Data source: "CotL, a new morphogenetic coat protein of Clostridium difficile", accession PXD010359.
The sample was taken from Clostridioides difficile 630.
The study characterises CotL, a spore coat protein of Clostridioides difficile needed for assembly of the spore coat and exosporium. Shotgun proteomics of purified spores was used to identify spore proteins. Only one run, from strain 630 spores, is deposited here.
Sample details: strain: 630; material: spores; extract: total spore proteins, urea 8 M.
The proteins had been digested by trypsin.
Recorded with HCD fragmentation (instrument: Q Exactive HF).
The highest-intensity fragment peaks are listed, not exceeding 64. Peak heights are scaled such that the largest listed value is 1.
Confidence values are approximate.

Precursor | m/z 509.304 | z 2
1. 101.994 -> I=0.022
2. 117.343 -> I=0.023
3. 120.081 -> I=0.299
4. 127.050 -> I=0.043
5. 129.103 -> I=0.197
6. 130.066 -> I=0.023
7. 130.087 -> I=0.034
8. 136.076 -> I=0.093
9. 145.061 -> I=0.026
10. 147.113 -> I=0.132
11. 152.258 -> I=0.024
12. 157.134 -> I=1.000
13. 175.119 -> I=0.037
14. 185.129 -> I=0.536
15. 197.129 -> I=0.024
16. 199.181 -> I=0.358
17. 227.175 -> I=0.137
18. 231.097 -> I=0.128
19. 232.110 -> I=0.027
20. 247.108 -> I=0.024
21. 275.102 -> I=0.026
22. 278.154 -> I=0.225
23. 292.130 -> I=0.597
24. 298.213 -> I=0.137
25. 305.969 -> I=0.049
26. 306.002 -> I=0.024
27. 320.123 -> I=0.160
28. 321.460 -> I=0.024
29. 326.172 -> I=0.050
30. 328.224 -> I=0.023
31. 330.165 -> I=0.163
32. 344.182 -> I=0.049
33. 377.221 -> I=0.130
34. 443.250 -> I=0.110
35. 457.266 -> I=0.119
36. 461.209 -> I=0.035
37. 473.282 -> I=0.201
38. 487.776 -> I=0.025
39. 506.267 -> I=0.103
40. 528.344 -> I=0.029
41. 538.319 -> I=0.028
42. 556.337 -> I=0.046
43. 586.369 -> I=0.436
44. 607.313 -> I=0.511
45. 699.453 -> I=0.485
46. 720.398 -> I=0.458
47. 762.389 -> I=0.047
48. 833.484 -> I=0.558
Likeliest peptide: ALLITEVMK
Conf.: 99%
Formula: C46H84N10O13S | Calculated monoisotopic mass: 1016.5940 Da | Backbone bonds with an ion: 7 of 8 | Protein: Aldehyde-alcohol dehydrogenase (adhE1, Q184F6) | Location: 746-754 | Species: Clostridioides difficile | Measured neutral mass: 1016.593 Da | Termini: one end was not made by the enzyme
Matched peaks: 147.113: y1, 278.154: y2, 377.221: y3, 506.267: y4, 607.313: y5, 720.398: y6, 833.484: y7, 185.129: b2, 298.213: b3, 129.103: y1-H2O, 130.087: y1-NH3, 157.134: a2, 199.181: int. LL-CO, 227.175: int. LL, 231.097: int. TE, 326.172: int. ITE-H2O, 328.224: int. LIT, 330.165: int. TEV, 344.182: int. ITE, 443.250: int. ITEV, 457.266: int. LITE, 461.209: int. TEVM